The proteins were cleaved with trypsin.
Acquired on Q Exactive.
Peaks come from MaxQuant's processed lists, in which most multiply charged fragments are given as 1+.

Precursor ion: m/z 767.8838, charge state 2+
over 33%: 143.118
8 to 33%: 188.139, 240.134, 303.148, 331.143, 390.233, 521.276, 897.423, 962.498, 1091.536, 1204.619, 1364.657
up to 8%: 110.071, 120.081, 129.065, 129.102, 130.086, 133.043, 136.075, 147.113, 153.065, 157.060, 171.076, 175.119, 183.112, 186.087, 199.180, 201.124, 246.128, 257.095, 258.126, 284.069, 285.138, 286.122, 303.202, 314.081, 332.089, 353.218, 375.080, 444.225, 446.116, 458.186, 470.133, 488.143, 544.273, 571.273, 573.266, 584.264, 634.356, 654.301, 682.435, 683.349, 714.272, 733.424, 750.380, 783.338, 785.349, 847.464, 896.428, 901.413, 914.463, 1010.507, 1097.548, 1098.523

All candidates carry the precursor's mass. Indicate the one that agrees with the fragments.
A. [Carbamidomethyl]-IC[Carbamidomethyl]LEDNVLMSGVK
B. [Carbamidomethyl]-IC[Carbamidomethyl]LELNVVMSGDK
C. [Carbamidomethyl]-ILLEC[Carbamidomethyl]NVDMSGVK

Option A: [Carbamidomethyl]-IC[Carbamidomethyl]LEDNVLMSGVK. For the b and y ions, the match counts are 15 for A, 8 for B and 5 for C.

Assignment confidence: 0.85
Interpreted peaks:
y(1)	147.113
y(3)	303.202
y(4)	390.233
y(5)	521.276
y(6)	634.356
y(7)	733.424
y(8)	847.464
y(9)	962.498
y(10)	1091.536
y(11)	1204.619
y(12)	1364.657
b(2)	331.143
b(3)	444.225
b(4)	573.266
b(7)	901.413
y(1)-H2O	129.102
y(1)-NH3	130.086
a(1)	143.118
a(2)	303.148
internal EDNV	458.186
immonium C(cam)	133.043